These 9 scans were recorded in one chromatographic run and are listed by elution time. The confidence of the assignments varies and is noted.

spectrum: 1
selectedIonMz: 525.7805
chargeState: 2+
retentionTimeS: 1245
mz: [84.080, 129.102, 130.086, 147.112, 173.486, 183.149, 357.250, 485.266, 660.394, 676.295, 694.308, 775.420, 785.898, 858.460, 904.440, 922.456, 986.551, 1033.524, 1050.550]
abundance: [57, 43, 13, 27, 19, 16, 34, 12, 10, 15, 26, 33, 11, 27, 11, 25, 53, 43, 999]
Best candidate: KM(ox)DTTTPLK (fairly confident)
Modified residues: oxidation on M2; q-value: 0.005; Order taken from the database: P7-L8
Fragment annotation: Imm-K-NH3 (84.080) | y1-H2O (129.102) | y1-NH3 (130.086) | y1 (147.112) | y3 (357.250) | y6 (660.394) | b6-H2O (676.295) | b6 (694.308) | y7 (775.420) | y8-CH4SO (858.460) | b8 (904.440) | y8 (922.456) | p (1050.550)

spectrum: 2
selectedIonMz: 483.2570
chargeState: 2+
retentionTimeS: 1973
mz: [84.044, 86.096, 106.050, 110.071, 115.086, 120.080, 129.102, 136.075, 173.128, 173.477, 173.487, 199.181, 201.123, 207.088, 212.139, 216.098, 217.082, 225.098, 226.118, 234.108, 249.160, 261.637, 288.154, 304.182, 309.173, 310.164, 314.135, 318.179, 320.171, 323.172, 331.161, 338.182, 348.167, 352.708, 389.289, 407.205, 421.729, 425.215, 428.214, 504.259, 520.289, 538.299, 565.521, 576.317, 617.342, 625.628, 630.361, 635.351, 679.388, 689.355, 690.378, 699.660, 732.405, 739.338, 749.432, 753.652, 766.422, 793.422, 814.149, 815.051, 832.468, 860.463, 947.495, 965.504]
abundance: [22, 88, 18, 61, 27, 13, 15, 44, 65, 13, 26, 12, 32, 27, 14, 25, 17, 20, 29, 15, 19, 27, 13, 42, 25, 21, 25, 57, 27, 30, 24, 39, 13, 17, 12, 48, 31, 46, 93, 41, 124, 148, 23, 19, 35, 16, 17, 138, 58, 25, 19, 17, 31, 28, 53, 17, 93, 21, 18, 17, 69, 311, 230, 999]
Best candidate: not identified

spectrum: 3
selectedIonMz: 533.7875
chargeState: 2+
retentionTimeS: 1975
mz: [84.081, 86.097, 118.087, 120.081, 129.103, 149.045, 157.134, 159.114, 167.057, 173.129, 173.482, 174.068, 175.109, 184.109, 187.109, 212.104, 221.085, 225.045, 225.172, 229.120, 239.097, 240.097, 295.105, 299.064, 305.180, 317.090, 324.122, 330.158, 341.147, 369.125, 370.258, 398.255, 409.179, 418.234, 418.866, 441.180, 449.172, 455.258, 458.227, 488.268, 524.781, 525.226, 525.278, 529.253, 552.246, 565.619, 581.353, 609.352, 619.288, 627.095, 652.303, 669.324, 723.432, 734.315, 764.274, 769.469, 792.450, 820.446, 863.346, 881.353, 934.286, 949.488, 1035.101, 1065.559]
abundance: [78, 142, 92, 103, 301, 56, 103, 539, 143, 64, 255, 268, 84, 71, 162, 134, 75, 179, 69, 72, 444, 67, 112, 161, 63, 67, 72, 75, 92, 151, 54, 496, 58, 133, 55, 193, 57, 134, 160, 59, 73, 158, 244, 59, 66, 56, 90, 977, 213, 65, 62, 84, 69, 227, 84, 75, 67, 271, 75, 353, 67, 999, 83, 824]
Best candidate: RIQPNPNEV (leaning)
Fragment annotation: Imm-L/I (86.097) | y1 (118.087) | y2-H2O (229.120) | b5++ (305.180) | internal-PNE (341.147) | a3 (370.258) | b3 (398.255) | y4 (458.227) | p-H2O++ (524.781) | p-NH3++ (525.278) | internal-PNPNE (552.246) | a5 (581.353) | b5 (609.352) | y6-NH3 (652.303) | y6 (669.324) | a7 (792.450) | b7 (820.446) | b8 (949.488)

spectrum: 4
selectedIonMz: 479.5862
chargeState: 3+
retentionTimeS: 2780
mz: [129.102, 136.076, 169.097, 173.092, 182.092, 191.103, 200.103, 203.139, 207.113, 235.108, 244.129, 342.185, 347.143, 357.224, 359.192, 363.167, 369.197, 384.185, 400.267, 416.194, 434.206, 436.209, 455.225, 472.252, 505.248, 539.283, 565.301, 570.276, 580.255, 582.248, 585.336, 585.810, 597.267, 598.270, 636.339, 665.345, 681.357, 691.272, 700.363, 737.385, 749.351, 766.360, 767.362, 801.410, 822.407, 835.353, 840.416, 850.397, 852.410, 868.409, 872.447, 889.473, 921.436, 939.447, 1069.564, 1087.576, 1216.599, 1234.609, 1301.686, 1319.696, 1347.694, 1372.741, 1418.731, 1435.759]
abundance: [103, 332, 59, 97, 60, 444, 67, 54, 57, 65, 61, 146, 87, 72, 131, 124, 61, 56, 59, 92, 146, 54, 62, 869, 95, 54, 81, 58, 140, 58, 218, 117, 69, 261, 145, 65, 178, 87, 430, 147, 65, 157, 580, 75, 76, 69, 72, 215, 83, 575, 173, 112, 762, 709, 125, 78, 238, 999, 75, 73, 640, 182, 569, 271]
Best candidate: RSLDIDTAKSM(ox)LA (confident)
Modified residues: oxidation on M11; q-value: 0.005; Order taken from the database: R1-L3, K9-S10
Fragment annotation: y2 (203.139) | b3 (357.224) | y7++ (369.197) | b4-NH3 (455.225) | b4 (472.252) | y5 (565.301) | b5 (585.336) | y6 (636.339) | b12-H2O++ (665.345) | b6 (700.363) | y7 (737.385) | b7 (801.410) | y8 (852.410) | b8 (872.447) | b10-H2O (1069.564) | b10 (1087.576) | b11-H2O (1216.599) | b11 (1234.609) | a12 (1319.696) | b12 (1347.694)
Likely interfering peptide: QAYAYPATA (2+), giving y2 (191.103) | b2 (200.103) | y4 (359.192) | b3 (363.167) | b4 (434.206) | b5 (597.267)

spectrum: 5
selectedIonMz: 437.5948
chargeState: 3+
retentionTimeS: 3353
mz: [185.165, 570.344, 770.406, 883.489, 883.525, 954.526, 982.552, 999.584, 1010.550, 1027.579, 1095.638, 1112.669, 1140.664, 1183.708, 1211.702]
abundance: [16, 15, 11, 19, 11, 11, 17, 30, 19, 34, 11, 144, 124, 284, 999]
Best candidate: VLVTKQPENALV (tentative)
Fragment annotation: a2 (185.165) | y7 (770.406) | y11 (1211.702)

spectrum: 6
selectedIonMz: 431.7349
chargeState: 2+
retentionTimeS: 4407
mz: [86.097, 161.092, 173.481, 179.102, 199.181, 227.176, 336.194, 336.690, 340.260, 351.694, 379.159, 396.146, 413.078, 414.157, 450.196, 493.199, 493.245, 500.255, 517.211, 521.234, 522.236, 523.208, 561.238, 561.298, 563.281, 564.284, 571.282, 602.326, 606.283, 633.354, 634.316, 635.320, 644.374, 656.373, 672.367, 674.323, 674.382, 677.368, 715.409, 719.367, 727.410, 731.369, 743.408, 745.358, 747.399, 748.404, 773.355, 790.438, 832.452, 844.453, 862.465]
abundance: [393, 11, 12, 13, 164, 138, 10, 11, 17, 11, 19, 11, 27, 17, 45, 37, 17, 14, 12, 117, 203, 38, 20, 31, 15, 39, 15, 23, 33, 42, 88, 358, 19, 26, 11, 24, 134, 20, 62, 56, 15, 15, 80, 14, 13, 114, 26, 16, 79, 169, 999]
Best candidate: not identified

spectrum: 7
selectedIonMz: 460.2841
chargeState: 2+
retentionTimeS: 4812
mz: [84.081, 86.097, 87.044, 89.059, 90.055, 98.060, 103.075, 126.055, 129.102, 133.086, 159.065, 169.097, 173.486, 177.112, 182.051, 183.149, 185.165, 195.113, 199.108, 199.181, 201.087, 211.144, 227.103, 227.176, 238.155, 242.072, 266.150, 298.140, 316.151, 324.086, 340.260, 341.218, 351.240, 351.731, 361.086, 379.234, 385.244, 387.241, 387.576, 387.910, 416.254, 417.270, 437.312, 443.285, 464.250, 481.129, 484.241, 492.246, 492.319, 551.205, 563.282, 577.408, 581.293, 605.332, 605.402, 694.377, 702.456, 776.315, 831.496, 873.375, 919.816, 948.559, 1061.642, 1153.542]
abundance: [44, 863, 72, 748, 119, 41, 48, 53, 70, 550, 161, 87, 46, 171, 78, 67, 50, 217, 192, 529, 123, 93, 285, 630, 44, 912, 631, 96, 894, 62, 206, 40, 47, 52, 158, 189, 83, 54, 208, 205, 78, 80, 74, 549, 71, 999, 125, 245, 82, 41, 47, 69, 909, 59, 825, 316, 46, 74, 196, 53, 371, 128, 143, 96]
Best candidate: not identified

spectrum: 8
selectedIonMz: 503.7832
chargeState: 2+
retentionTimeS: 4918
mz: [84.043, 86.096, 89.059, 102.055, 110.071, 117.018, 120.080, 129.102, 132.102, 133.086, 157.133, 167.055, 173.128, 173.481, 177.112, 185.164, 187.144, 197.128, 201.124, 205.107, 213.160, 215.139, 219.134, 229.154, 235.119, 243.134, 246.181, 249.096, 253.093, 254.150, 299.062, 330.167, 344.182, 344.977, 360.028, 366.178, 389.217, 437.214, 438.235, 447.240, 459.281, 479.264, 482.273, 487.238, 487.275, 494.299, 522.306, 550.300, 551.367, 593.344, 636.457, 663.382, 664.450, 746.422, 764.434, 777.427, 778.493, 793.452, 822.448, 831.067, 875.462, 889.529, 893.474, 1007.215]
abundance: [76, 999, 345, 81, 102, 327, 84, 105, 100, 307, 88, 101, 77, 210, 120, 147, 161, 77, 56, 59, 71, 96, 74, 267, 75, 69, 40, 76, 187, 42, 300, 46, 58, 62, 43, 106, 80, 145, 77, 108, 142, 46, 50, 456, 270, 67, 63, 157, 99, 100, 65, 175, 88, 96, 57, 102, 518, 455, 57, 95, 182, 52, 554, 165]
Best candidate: EIGHLIDPI (leaning); else IEGHLIDPI (doubtful)
Two adjacent residues could be the other way round.
Fragment annotation for the leading candidate: Imm-E-H2O (84.043) | Imm-L/I (86.096) | a1 (102.055) | Imm-H (110.071) | y1 (132.102) | a2 (215.139) | y2 (229.154) | b2 (243.134) | y3 (344.182) | b4 (437.214) | b8++ (438.235) | internal-HLID (479.264) | a5 (522.306) | b5 (550.300) | b6 (663.382) | y7-H2O (746.422) | y7 (764.434) | b8 (875.462)

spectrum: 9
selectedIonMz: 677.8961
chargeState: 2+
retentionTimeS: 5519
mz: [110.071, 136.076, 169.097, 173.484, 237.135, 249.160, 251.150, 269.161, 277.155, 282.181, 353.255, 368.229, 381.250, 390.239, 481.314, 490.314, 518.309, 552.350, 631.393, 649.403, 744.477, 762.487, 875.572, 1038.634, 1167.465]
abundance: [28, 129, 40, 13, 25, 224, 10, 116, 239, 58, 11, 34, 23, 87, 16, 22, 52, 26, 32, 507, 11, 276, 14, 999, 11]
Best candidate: no confident match

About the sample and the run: The sample material stems from Homo sapiens. Sample details: run type: fraction series; strain: SK-N-MC expressing HLA-A*02:01; material: cells; health: Ewing sarcoma; treatment: untreated; extract: HLA class I peptides (bb7.2 immunoprecipitation); fraction: 1. Which protease was used? None; the peptides were measured undigested. Instrument: Orbitrap Fusion.